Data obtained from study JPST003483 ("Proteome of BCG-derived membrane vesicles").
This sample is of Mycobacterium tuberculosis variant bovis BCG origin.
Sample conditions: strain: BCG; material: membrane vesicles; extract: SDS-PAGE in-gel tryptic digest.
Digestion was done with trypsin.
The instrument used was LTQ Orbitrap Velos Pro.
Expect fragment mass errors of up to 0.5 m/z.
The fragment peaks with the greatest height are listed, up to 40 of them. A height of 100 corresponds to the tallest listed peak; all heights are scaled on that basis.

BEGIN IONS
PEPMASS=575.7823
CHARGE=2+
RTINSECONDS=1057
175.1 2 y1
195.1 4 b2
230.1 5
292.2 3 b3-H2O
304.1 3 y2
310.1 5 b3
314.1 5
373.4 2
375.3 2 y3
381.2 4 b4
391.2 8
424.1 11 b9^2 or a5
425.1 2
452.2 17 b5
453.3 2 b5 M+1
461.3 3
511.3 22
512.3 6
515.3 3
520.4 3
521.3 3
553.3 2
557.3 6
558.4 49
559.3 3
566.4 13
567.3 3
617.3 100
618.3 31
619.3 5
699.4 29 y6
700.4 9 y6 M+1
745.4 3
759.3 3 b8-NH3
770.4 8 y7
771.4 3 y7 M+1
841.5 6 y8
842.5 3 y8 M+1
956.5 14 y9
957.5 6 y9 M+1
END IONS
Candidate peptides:
* GHDAAPQVAER	high, 99%
Modifications: none
Chemical formula: C47H75N17O17
Calculated mass: 1149.5527 Da
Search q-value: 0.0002
Source protein: Inner membrane protein YedI (yedI, A0A1K2V0Q2)
Location: 466-476